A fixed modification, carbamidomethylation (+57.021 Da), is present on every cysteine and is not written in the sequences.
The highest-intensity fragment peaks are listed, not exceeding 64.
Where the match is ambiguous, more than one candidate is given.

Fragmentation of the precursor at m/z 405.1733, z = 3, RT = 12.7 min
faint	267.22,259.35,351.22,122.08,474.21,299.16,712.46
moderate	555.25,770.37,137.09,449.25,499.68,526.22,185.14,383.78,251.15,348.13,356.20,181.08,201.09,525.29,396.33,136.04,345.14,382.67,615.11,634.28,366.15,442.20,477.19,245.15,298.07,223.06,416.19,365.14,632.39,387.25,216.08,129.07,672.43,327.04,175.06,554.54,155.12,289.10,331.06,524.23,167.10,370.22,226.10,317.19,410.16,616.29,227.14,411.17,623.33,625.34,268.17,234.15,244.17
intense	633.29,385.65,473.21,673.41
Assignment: SQDLHCGACR(+10.01) (99%)
PTMs: a heavy SILAC label on R10; Intensity explained: 42%; Bond coverage: 8 of 9; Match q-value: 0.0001; Taxon: Homo sapiens; Measured neutral mass: 1212.498 Da
Annotated peaks: y1 at 185.14, y2 at 345.14, y3 at 416.19, y4 at 473.21, y5 at 633.29, y5(2+) at 317.19, y6 at 770.37, y6(2+) at 385.65, y7(2+) at 442.20, y8(2+) at 499.68, b2 at 216.08, b3 at 331.06, y1-H2O at 167.10, y4 isotope at 474.21, y5 isotope at 634.28

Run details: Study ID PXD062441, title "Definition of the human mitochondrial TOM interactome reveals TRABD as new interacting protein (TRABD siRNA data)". This sample is of Homo sapiens origin. Sample conditions: strain: HEK293 Flp-In T-REx; material: whole cell lysate; medium: SILAC DMEM high glucose with 10% dialyzed FBS; time: 72 h after siRNA transfection; silac mix: TRABD siRNA versus non-targeting siRNA. Digest: trypsin. Fragmentation: HCD; instrument: Orbitrap Ascend. Fragment m/z values are accurate only to about 0.5.